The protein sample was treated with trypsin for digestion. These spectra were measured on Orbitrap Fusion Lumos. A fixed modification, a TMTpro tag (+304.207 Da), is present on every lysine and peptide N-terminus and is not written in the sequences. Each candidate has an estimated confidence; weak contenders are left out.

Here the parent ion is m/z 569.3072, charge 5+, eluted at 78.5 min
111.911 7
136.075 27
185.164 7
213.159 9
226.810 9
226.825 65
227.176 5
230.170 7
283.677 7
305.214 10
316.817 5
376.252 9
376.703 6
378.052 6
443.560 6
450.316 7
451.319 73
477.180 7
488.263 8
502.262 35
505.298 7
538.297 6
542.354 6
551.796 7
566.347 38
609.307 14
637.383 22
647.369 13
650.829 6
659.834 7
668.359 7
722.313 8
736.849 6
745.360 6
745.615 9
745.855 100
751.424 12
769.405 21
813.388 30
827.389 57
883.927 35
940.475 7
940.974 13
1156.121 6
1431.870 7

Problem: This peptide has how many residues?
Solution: Residues: 20.

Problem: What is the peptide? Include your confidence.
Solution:
1. AEYTPHVDTGDYIIVLNADK, high

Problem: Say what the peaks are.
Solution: 136.075 imm. Y | 185.164 internal IV-CO | 213.159 internal IV | 227.176 internal II | 283.677 y2^2+ | 305.214 whole tag | 376.252 b1 | 451.319 y1 | 502.262 b6^2+ | 505.298 b2 | 551.796 b7^2+ | 566.347 y2 | 609.307 b8^2+ | 637.383 y3 | 650.829 b9-H2O^2+ | 659.834 b9^2+ | 668.359 b3 | 736.849 b11-H2O^2+ | 745.855 b11^2+ | 751.424 y4 | 769.405 b4 | 827.389 b12^2+ | 883.927 b13^2+ | 940.475 b14^2+ | 940.974 b14^2+ isotope

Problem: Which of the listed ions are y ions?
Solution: y1, y2, y3 and y4.

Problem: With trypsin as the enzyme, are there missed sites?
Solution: No missed sites.

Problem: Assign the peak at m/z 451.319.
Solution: The signal at m/z 451.319 is annotated y1: the last residue (K), charge 1+.

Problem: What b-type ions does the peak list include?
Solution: b1, b2, b3, b4, b6, b7, b8, b9, b11, b12, b13 and b14.